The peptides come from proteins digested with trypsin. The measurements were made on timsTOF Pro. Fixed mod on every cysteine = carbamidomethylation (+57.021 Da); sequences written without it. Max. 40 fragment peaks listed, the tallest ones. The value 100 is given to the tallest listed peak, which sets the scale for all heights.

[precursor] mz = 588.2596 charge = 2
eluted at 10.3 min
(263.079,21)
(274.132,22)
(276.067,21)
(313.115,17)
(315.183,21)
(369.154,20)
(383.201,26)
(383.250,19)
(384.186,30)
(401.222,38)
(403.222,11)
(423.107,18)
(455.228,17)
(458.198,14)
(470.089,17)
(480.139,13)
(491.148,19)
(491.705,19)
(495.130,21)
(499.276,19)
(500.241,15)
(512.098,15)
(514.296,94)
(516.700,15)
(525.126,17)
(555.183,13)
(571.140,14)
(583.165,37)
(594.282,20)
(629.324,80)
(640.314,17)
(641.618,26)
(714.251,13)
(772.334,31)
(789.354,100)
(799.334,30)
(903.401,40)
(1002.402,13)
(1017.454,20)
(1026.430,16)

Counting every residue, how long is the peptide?
Its length is 10 residues.

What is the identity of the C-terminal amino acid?
Arginine (R)

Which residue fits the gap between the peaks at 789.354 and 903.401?
For a gap of 114.047, the match is asparagine (N), with residue mass 114.043.

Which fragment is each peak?
* 401.22 = y3
* 514.30 = y4
* 629.32 = y5
* 789.35 = y6
* 903.40 = y7
* 1017.45 = y8
* 383.20 = y3-H2O
* 384.19 = y3-NH3
* 772.33 = y6-NH3
* 369.15 = b4-H2O
* 276.07 = int(CD)

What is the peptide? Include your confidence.
- GTNNCDIPER (99%)

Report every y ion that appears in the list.
y3, y4, y5, y6, y7 and y8.

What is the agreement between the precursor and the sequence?
The theoretical value, m/z 588.2591, yields a relative error of +0.8 ppm.

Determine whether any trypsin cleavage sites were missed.
None were missed.